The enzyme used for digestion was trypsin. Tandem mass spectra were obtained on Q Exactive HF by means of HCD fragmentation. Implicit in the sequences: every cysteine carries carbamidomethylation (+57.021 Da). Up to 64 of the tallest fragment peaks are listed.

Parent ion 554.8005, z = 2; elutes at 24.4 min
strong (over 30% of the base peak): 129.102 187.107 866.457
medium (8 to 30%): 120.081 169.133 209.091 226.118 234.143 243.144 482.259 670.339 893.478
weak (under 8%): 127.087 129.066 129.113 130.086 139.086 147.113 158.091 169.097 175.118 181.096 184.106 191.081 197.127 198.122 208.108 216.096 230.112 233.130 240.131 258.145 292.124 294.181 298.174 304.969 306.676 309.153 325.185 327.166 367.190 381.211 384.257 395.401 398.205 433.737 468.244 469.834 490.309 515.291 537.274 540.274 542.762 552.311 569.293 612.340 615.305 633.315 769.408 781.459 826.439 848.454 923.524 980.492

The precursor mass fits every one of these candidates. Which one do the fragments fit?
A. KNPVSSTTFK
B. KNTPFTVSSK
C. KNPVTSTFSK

Selected: C, KNPVTSTFSK.

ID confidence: 99%
Assignments: 147.113 y1; 234.143 y2; 381.211 y3; 482.259 y4; 569.293 y5; 670.339 y6; 769.408 y7; 866.457 y8; 433.737 y8++; 980.492 y9; 243.144 b2; 129.102 y1-H2O; 130.086 y1-NH3; 848.454 y8-H2O; 226.118 b2-NH3; 298.174 internal PVT; 120.081 F immonium